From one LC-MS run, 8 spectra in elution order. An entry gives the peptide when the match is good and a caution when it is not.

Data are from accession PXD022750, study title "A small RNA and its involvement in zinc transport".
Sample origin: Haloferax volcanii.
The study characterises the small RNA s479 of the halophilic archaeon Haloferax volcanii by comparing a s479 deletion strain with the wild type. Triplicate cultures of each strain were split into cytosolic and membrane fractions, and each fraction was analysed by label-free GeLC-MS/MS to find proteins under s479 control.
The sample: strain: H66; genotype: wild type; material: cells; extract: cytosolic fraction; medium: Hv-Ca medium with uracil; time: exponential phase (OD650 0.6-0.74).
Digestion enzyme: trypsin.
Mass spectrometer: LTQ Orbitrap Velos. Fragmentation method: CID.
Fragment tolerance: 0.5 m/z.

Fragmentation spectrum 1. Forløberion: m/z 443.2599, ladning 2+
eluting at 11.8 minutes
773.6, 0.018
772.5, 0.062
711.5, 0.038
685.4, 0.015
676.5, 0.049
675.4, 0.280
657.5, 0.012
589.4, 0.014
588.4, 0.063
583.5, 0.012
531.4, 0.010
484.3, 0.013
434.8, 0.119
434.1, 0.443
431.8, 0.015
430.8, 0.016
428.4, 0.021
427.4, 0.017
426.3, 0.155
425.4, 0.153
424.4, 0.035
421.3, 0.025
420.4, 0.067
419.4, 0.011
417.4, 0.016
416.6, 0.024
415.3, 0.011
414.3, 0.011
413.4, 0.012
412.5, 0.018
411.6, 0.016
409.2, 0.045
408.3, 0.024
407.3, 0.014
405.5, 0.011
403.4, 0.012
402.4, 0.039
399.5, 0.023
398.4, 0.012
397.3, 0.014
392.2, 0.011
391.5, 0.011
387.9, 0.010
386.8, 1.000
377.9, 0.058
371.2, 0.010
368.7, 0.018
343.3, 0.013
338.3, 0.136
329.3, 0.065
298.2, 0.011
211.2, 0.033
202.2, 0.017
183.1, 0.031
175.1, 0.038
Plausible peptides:
#1 LPSGEVKR - 99%
Chemical formula: C38H68N12O12; Monoisotopic mass: 884.5080 Da; Source protein: Large ribosomal subunit protein uL2 (rpl2, A0A558GB24)
Fragment matches: 386.8: y7++ | 434.1: prec-H2O++ | 675.4: y6 | 338.3: y6++ | 588.4: y5 | 772.5: y7 | 676.5: y6 isotope | 402.4: y3 | 175.1: y1 | 711.5: b7 | 211.2: b2 | 183.1: a2 | 773.6: y7 isotope | 589.4: y5 isotope | 403.4: y3 isotope

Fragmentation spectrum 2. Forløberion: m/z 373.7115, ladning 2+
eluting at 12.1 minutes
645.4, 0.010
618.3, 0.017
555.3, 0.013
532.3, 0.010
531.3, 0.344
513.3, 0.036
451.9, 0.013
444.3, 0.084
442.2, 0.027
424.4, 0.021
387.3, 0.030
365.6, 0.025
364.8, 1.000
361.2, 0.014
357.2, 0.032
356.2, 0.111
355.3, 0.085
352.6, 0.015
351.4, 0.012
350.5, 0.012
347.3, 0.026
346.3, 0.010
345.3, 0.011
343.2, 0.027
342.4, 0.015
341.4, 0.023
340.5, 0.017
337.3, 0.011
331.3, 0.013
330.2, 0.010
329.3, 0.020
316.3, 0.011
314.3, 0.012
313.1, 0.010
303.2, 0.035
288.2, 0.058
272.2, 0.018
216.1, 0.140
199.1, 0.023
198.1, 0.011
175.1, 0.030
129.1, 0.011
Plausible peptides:
#1 TNSGVLR - 99%
Chemical formula: C30H55N11O11; Monoisotopic mass: 745.4083 Da
Fragment matches: 364.8: prec-H2O++ | 531.3: y5 | 216.1: b2 | 444.3: y4 | 288.2: y2 | 513.3: y5-H2O | 303.2: b3 | 175.1: y1 | 387.3: y3 | 442.2: b5-NH3 | 343.2: b4-NH3 | 199.1: b2-NH3 | 532.3: y5 isotope

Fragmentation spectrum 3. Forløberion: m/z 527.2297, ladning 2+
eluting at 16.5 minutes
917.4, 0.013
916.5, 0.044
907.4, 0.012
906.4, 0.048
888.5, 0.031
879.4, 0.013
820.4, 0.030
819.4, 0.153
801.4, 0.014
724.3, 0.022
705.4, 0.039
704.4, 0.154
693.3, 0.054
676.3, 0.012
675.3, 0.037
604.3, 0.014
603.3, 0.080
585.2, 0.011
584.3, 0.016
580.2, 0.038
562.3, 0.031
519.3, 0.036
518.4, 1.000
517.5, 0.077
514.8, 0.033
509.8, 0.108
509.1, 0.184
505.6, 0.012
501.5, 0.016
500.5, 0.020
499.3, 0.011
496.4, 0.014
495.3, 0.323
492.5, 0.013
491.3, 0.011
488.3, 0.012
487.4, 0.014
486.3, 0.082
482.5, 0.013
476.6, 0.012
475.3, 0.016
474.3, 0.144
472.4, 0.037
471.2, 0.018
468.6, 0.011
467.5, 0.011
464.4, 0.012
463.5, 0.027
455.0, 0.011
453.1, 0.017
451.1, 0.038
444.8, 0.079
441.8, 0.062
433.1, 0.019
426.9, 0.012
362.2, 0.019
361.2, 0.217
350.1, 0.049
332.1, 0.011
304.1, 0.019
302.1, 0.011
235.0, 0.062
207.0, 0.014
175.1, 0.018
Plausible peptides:
#1 M[Oxidation]SDTELGER - 99%
Chemical formula: C40H68N12O19S; Monoisotopic mass: 1052.4444 Da; Source protein: Lrp/AsnC family transcriptional regulator (JK351_17830, A0A8T5C575)
Fragment matches: 518.4: prec-H2O++ | 361.2: y3 | 704.4: y6 | 819.4: y7 | 474.3: y4 | 603.3: y5 | 444.8: y8-H2O++ | 235.0: b2 | 693.3: b6 | 350.1: b3 | 906.4: y8 | 705.4: y6 isotope | 451.1: b4 | 580.2: b5 | 675.3: b6-H2O | 888.5: y8-H2O | 562.3: b5-H2O | 820.4: y7 isotope | 362.2: y3 isotope | 475.3: y4 isotope | 604.3: y5 isotope | 907.4: y8 isotope | 676.3: b6-H2O isotope

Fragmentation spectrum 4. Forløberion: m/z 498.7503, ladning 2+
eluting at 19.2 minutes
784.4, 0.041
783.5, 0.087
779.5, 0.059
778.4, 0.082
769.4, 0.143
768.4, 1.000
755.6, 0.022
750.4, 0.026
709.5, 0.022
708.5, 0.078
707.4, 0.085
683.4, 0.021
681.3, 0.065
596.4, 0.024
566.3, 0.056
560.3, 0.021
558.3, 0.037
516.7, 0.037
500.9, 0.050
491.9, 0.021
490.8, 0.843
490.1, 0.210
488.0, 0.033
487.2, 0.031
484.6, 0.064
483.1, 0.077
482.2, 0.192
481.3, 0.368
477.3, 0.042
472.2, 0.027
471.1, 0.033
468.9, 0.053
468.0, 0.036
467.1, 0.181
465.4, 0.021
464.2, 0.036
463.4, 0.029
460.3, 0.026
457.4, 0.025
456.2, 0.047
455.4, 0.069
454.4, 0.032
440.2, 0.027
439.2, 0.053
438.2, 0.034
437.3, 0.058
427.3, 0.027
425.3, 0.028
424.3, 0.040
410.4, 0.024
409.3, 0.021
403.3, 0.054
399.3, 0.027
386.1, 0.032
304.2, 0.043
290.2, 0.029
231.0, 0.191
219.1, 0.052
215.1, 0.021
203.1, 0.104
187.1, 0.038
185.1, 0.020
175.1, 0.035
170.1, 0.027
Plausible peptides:
#1 M[Oxidation]AAGNVYVR - 90%
Chemical formula: C42H69N13O13S; Monoisotopic mass: 995.4859 Da; Source protein: NH(3)-dependent NAD(+) synthetase (nadE, A0A6C0UWG8)
Fragment matches: 490.1: prec-H2O++ | 707.4: y6 | 778.4: y7 | 437.3: y3 | 219.1: b2 | 175.1: y1 | 290.2: b3 | 560.3: b6

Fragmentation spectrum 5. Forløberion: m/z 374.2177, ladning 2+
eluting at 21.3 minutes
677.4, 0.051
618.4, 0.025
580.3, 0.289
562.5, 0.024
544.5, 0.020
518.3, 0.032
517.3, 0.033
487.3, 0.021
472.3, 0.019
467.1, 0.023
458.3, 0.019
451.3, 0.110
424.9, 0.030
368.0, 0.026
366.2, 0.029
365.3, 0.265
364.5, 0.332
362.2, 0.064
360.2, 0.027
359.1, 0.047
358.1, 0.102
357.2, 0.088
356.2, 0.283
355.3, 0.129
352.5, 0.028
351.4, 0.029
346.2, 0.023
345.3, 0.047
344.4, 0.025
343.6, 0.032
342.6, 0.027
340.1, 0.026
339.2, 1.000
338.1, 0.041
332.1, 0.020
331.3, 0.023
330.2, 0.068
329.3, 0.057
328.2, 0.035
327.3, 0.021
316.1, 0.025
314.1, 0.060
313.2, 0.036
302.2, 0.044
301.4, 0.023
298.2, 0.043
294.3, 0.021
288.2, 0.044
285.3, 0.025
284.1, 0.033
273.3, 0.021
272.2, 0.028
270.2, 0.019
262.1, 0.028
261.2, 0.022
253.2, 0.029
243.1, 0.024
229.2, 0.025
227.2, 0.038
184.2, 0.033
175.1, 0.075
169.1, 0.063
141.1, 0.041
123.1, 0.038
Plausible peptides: no reliable match

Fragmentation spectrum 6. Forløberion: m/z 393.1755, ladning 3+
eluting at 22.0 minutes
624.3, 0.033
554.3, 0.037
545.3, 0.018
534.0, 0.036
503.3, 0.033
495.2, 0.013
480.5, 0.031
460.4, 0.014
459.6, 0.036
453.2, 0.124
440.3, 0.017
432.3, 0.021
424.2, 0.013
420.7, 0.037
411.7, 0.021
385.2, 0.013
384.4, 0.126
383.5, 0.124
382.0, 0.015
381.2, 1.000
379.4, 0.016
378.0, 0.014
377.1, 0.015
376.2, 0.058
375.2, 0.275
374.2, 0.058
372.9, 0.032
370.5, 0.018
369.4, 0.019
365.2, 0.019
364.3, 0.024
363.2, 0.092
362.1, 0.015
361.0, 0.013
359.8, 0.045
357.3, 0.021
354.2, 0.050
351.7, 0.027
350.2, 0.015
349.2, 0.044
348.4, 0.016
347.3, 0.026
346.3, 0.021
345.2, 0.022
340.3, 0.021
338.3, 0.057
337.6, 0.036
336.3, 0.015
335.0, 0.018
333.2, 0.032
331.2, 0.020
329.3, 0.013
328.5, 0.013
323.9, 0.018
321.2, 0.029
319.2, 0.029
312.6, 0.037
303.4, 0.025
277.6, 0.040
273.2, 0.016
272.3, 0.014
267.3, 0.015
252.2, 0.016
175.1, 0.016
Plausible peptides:
#1 EHLDETDYR - 99%
Chemical formula: C49H72N14O20; Monoisotopic mass: 1176.5047 Da; Source protein: Lrp/AsnC family transcriptional regulator (JK351_17830, A0A8T5C575)
Fragment matches: 453.2: y3 | 363.2: b6++ | 338.3: y2 | 554.3: y4 | 624.3: b5

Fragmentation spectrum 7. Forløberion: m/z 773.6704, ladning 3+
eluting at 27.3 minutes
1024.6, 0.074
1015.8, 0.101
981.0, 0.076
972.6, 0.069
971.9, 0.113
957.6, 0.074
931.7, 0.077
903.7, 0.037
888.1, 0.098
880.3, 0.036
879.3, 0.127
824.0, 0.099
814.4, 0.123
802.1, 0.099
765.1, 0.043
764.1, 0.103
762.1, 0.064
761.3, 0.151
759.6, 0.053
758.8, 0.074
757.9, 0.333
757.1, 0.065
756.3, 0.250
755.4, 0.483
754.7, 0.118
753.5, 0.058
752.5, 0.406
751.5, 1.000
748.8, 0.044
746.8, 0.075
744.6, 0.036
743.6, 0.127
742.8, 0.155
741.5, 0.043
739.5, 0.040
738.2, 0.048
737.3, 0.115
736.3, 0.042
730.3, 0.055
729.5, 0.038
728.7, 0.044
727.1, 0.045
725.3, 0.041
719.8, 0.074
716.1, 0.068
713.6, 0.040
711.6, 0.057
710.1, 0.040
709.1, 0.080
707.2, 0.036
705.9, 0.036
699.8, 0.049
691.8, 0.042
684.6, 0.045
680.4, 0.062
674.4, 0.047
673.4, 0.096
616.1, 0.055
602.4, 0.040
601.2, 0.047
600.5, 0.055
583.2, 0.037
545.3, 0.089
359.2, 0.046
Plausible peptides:
#1 GDTDGPRTEDADDAETGASVSPR - 90%
Chemical formula: C90H143N29O43; Monoisotopic mass: 2317.9895 Da
Fragment matches: 751.5: y15-H2O++ | 879.3: b18-NH3++ or b18-H2O++ | 754.7: y22+++ | 971.9: b20-H2O++ | 1015.8: b21-H2O++ or b21-NH3++ | 802.1: y16-H2O++ | 824.0: b16++ | 888.1: b18++ | 673.4: y7 or b13++ | 545.3: y5 | 359.2: y3

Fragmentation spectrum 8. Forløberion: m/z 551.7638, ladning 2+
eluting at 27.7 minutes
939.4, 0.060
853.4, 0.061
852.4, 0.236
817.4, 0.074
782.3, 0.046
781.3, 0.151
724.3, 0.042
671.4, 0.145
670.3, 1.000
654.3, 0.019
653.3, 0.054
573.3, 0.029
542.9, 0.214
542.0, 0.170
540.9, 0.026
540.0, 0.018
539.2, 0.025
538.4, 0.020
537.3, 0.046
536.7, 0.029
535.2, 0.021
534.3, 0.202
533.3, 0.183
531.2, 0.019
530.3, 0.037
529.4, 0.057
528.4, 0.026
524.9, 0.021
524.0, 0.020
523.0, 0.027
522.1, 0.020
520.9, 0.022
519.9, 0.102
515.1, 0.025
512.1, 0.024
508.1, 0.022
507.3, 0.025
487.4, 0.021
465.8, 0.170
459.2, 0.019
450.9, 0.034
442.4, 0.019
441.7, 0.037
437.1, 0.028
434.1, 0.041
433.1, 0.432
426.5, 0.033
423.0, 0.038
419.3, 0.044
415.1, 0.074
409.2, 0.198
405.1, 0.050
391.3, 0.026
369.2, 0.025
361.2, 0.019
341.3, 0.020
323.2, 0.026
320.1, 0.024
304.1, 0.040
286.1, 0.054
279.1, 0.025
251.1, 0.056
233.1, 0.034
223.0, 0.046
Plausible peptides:
#1 GDIM[Oxidation]PPDSVR - 99%
Chemical formula: C45H75N13O17S; Monoisotopic mass: 1101.5125 Da
Fragment matches: 670.3: y6 | 433.1: b4 | 542.9: prec-H2O++ | 409.2: y7++ | 465.8: y8++ | 671.4: y6 isotope | 817.4: y7 | 415.1: b4-H2O | 286.1: b3 | 653.3: y6-NH3 | 405.1: a4 | 724.3: b7-H2O | 434.1: b4 isotope | 573.3: y5 | 361.2: y3 | 654.3: y6-NH3 isotope